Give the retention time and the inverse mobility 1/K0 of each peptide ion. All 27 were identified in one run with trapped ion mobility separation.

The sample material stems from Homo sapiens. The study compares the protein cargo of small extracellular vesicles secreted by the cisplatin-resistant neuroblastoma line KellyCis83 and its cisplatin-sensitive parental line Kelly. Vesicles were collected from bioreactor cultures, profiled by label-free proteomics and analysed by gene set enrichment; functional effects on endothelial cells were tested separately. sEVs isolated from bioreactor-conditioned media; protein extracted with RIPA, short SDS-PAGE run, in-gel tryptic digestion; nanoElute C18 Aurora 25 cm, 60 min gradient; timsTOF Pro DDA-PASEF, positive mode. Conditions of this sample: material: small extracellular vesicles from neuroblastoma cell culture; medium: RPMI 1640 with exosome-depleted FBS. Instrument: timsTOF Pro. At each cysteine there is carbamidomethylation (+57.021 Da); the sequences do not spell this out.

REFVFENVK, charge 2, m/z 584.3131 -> 1/K0 0.896, RT 22.0 min
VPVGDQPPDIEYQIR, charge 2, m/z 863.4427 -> 1/K0 1.074, RT 32.1 min
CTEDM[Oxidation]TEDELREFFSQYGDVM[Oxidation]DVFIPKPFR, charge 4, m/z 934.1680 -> 1/K0 1.016, RT 57.7 min
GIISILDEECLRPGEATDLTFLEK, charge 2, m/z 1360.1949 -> 1/K0 1.385, RT 51.8 min
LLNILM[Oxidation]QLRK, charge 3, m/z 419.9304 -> 1/K0 0.723, RT 35.1 min
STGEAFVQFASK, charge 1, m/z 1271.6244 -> 1/K0 1.257, RT 28.7 min
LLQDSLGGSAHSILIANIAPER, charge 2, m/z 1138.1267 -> 1/K0 1.307, RT 41.0 min
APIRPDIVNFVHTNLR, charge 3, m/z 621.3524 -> 1/K0 0.911, RT 34.7 min
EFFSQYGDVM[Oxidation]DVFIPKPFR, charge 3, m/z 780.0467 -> 1/K0 0.991, RT 49.3 min
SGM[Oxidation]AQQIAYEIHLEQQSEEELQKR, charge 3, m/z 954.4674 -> 1/K0 1.101, RT 32.4 min
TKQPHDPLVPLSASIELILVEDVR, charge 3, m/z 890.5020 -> 1/K0 0.993, RT 55.8 min
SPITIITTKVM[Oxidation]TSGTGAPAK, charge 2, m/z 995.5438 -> 1/K0 1.226, RT 25.4 min
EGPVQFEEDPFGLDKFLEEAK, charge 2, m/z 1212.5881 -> 1/K0 1.263, RT 53.9 min
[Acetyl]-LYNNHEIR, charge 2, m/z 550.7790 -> 1/K0 0.883, RT 16.4 min
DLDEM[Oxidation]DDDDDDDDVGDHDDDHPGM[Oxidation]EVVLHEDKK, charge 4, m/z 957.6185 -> 1/K0 0.913, RT 19.6 min
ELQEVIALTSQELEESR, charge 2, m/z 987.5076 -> 1/K0 1.231, RT 47.2 min
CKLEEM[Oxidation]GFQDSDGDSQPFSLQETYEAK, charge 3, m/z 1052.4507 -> 1/K0 1.004, RT 33.5 min
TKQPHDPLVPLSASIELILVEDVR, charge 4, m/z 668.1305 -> 1/K0 0.961, RT 55.8 min
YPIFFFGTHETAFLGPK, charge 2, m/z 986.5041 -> 1/K0 1.217, RT 48.1 min
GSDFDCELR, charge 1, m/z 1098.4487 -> 1/K0 1.412, RT 20.2 min
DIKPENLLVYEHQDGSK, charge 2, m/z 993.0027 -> 1/K0 1.139, RT 28.8 min
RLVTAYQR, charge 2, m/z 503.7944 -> 1/K0 0.849, RT 10.6 min
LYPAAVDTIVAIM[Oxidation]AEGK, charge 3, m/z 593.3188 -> 1/K0 0.909, RT 45.1 min
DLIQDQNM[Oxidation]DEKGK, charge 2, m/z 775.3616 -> 1/K0 1.005, RT 12.1 min
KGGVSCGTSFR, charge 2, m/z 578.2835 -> 1/K0 0.880, RT 10.0 min
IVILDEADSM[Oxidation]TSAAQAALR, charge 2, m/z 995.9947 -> 1/K0 1.155, RT 37.6 min
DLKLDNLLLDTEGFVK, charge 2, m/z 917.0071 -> 1/K0 1.147, RT 52.4 min